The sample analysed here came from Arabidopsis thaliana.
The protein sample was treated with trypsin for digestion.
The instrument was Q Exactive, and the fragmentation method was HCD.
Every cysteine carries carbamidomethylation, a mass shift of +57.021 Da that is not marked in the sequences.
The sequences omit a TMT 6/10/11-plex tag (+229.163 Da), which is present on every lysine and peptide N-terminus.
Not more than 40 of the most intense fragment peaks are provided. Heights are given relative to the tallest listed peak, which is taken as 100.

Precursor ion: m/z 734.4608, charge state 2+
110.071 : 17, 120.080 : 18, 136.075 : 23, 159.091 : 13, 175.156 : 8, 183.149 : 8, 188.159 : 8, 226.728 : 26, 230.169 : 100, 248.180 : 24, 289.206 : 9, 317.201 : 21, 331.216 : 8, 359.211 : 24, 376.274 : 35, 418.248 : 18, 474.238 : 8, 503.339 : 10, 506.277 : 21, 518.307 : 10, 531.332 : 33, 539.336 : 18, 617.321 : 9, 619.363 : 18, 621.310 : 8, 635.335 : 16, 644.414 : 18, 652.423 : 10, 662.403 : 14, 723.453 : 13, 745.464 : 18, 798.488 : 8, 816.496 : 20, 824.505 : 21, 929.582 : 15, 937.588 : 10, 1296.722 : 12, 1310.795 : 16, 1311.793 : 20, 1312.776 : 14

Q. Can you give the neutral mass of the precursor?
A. Subtract 1.00728 from the m/z and multiply the result by 2: 1466.907 Da.

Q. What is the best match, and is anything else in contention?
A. STLITALYK
Confidence: 99%
Also possible: none in contention

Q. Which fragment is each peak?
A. {"intact tag": 230.169, "y1": 376.274, "b3": 531.332, "immonium Y": 136.075, "b1": 317.201, "y5": 824.505, "b6": 816.496, "b2": 418.248, "b5": 745.464, "b4": 644.414, "y2": 539.336, "b7": 929.582, "y4": 723.453, "a3": 503.339, "y6": 937.588, "y3": 652.423, "a1": 289.206, "b6-H2O": 798.488}